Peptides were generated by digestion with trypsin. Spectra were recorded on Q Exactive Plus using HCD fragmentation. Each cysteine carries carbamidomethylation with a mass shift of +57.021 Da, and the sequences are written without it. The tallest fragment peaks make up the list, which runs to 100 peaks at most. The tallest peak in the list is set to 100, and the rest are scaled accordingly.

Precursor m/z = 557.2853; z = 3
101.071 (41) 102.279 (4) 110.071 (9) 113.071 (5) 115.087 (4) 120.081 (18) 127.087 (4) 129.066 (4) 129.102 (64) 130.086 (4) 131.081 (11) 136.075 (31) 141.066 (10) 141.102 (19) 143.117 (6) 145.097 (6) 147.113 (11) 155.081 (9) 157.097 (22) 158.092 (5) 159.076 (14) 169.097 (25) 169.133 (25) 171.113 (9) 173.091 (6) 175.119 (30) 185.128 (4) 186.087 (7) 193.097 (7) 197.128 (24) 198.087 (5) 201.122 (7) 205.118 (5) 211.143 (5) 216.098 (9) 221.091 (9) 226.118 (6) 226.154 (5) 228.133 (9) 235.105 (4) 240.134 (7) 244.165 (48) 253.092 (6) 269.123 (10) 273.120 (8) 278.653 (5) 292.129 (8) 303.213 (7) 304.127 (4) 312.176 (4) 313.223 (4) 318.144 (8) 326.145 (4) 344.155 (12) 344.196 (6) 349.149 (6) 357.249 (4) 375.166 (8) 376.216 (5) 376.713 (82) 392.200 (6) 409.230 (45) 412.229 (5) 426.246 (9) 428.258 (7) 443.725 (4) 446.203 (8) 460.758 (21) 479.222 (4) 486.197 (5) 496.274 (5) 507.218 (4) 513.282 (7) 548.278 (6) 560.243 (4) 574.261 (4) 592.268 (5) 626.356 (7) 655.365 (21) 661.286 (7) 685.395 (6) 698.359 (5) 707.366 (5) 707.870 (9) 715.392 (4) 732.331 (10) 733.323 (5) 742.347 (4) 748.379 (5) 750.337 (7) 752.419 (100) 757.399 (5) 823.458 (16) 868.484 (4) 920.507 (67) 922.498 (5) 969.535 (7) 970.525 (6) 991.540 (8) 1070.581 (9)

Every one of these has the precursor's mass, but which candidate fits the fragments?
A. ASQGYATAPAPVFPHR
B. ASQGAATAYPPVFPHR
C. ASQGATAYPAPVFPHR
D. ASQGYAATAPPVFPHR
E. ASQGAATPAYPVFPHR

A, sequence ASQGYATAPAPVFPHR.

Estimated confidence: 0.99
Explained peaks: y6 752.419, y6 2+ 376.713, y8 920.507, y3 409.230, immonium Q 101.071, immonium Y 136.075, y1 175.119, int. PV-CO 169.133, int. AP 169.097, int. PV 197.128, y5 655.365, y8 2+ 460.758, int. AP-CO 141.102, immonium F 120.081, y7 823.458, b2 159.076, b4 344.155, a2 131.081, b2-H2O 141.066, b8-H2O 732.331, b3-H2O 269.123, int. AT-H2O 155.081, immonium H 110.071, int. SQ 216.098, int. GY 221.091, int. SQG 273.120, y9 991.540, int. GYA 292.129, b7-H2O 661.286, int. APA 240.134, b8 750.337, int. GY-CO 193.097, int. QG 186.087, int. AT-CO 145.097, int. QGY 349.149, y3-NH3 392.200, int. AT 173.091, int. PVF 344.196, y9 2+ 496.274, y7 2+ 412.229, y4 2+ 278.653, y1-NH3 158.092, int. SQ-H2O 198.087, y3 2+ 205.118, y2 312.176, int. YA 235.105, b5 507.218, b6-H2O 560.243, b4-H2O 326.145, a5 479.222